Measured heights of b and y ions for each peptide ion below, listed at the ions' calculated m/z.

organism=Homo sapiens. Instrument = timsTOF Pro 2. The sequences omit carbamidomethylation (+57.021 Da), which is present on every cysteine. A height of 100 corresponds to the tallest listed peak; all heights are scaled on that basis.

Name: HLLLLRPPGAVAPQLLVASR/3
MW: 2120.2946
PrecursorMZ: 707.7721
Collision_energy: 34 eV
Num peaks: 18
251.1503 49 b2
333.1881 68 y3
442.2716 100 y8²⁺
477.3184 40 b4
545.3406 40 y5
590.4025 12 b5
619.8903 46 b12²⁺
658.4246 47 y6
688.4064 56 y14²⁺
732.4459 60 b14²⁺
822.9990 50 y16²⁺
883.5359 41 y8
936.0831 44 y18²⁺
954.5731 32 y9
992.6251 49 y19²⁺
1068.6676 35 b10
1238.7732 41 b12
1690.0526 5 b16

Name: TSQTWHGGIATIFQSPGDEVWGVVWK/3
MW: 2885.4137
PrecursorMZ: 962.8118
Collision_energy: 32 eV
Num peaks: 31
333.1921 63 y2
432.2605 52 y3
531.3289 77 y4
588.3504 31 y5
627.3173 87 b12²⁺
636.3246 80 y11²⁺
679.8406 100 y12²⁺
700.8515 92 b13²⁺
764.8808 99 b14²⁺
774.4297 37 y6
808.3968 94 b15²⁺
817.4041 24 y14²⁺
855.3744 45 b8
873.4981 57 y7
885.4339 41 b17²⁺
959.9885 33 y17²⁺
968.4584 24 b9
1007.4687 40 b19²⁺
1057.0029 65 b20²⁺
1073.5520 43 y20²⁺
1117.5676 42 y9
1150.0426 40 b21²⁺
1228.0875 53 b23²⁺
1253.6273 53 b12
1271.6418 31 y11
1277.6217 4 b24²⁺
1358.6740 15 y12
1370.6614 24 b25²⁺
1400.6957 32 b13
1486.7325 22 y13
1615.7864 23 b15

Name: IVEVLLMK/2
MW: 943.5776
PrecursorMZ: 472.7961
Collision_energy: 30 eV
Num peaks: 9
278.1533 42 y2
342.2024 30 b3
391.2374 70 y3
441.2708 15 b4
504.3214 32 y4
554.3548 14 b5
603.3898 22 y5
732.4324 100 y6
831.5009 41 y7

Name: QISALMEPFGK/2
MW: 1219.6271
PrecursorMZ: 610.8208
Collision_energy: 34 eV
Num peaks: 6
448.2554 45 y4
577.2980 16 y5
708.3385 58 y6
821.4226 95 y7
892.4597 100 y8
979.4918 48 y9

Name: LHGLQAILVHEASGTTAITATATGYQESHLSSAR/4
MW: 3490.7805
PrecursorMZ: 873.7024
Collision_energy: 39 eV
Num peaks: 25
308.1717 64 b3
420.2201 51 y4
541.8271 75 b10²⁺
549.3143 60 b5
606.3484 85 b11²⁺
617.7942 100 y11²⁺
641.8669 65 b12²⁺
685.3830 70 b13²⁺
713.8937 81 b14²⁺
733.4355 56 b7
757.3951 40 y7
840.4028 93 y16²⁺
846.5196 27 b8
886.4377 73 y8
896.9448 17 y17²⁺
907.0020 58 b18²⁺
932.4634 64 y18²⁺
945.5880 37 b9
957.5258 36 b19²⁺
982.9872 36 y19²⁺
1014.4963 58 y9
1105.5378 23 y22²⁺
1141.0564 77 y23²⁺
1274.1072 57 y25²⁺
1335.6288 25 y12

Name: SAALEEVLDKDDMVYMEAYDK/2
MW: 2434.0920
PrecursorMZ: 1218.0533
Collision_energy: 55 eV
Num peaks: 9
496.2402 63 y4
601.2828 49 b6
625.2828 51 y5
700.3512 100 b7
756.3232 38 y6
919.3866 59 y7
928.4622 44 b9
1056.5571 21 b10
1417.6515 38 b13

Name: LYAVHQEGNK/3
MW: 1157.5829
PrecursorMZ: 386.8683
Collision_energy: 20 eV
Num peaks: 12
277.1547 33 b2
318.1772 21 y3
356.6723 43 y6²⁺
406.2065 31 y7²⁺
441.7250 47 y8²⁺
506.7460 30 b9²⁺
523.2567 100 y9²⁺
575.2784 4 y5
584.3191 11 b5
712.3373 33 y6
811.4057 23 y7
882.4428 18 y8

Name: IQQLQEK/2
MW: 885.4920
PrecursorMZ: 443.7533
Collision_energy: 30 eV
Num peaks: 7
276.1554 100 y2
370.2085 61 b3
404.2140 54 y3
517.2980 83 y4
611.3511 37 b5
645.3566 54 y5
773.4152 55 y6

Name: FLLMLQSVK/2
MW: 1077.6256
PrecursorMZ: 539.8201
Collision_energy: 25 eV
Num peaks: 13
246.1812 19 y2
261.1598 34 b2
333.2133 27 y3
374.2438 25 b3
461.2718 20 y4
505.2843 14 b4
574.3559 31 y5
618.3683 8 b5
705.3964 68 y6
746.4269 9 b6
818.4804 100 y7
931.5645 9 y8
932.5274 8 b8

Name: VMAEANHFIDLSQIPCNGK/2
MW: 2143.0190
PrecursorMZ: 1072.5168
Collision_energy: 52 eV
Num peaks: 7
318.1772 37 y3
575.2606 89 y5
616.2759 56 b6
688.3447 100 y6
753.3348 34 b7
903.4353 30 y8
1131.5463 15 y10

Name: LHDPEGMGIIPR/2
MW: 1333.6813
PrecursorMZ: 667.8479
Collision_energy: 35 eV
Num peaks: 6
366.1772 66 b3
743.4233 72 y7
780.3345 50 b7
969.5186 100 y9
1063.5240 45 b10
1084.5455 40 y10